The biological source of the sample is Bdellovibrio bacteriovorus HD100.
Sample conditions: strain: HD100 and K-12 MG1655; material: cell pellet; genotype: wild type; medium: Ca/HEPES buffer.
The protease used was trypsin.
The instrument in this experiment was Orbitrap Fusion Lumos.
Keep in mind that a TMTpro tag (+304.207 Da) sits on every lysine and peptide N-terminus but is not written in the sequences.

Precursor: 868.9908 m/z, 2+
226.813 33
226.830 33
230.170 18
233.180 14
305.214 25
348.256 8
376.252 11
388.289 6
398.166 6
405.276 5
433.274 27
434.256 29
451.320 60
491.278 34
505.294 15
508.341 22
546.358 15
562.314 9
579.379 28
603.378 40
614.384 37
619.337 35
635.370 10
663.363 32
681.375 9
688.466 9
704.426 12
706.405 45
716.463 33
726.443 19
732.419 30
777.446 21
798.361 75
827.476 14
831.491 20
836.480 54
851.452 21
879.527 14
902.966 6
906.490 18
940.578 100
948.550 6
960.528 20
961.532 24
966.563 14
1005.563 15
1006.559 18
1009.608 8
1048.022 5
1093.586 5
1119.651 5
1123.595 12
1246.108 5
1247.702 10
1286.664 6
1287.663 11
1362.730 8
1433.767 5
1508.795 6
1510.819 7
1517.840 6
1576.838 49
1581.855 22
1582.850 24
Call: ADQIVEYYK
Match confidence: 99%
Modified residues: only the fixed ones
Monoisotopic mass: 1735.9642 Da
Explained intensity: 28%
Backbone bonds with an ion: 8 of 8
Protein match: nitrite reductase (cytochrome; ammonia-forming) (nrfA, Q6MJF3)
Location: 268-276
Observed mass: 1735.967 Da
Stretches of unproven order: none
Fragment annotation: 451.32 = y1, 614.38 = y2, 777.45 = y3, 906.49 = y4, 1005.56 = y5, 376.25 = b1, 491.28 = b2, 619.34 = b3, 732.42 = b4, 831.49 = b5, 960.53 = b6, 1123.60 = b7, 1286.66 = b8, 348.26 = a1, 704.43 = a4, 305.21 = cleaved tag, 1006.56 = y5 iso1